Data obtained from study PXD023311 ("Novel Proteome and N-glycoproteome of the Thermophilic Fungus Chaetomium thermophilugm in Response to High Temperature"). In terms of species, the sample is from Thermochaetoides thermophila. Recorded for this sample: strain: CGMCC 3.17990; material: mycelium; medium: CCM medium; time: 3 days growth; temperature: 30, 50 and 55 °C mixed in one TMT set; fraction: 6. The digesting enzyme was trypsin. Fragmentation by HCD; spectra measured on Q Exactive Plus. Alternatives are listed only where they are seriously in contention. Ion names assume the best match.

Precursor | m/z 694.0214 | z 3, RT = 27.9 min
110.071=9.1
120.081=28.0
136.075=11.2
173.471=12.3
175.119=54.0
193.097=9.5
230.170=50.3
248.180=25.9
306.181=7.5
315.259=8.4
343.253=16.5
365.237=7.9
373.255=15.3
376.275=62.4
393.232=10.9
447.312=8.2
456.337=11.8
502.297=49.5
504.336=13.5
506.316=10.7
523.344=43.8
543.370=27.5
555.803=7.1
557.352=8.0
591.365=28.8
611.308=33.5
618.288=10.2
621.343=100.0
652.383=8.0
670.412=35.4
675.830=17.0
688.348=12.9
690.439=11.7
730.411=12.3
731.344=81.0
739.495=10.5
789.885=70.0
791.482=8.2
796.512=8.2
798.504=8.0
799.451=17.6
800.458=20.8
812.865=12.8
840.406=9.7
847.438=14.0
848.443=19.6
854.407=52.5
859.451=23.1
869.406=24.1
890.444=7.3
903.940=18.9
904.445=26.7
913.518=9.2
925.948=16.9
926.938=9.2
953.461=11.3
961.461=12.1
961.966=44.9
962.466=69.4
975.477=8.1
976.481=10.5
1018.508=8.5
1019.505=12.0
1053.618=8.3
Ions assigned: y1 = 175.119, y3 = 373.255, y4 = 502.297, y6 = 730.411, y7 = 859.451, y14²⁺ = 812.865, y15²⁺ = 869.406, b1 = 343.253, b2 = 456.337, b3 = 543.370, b5 = 739.495, b6 = 796.512, a1 = 315.259, prec-NH3³⁺ = 688.348, intact tag = 230.170
Candidates:
#1 [+229.1629]-LLSPVGC[+57.0215]QDEIDEVVR with a sodium ion in place of a proton (+21.982 Da); the site is not settled, probability 90%
Precursor neutral mass: 2079.042 Da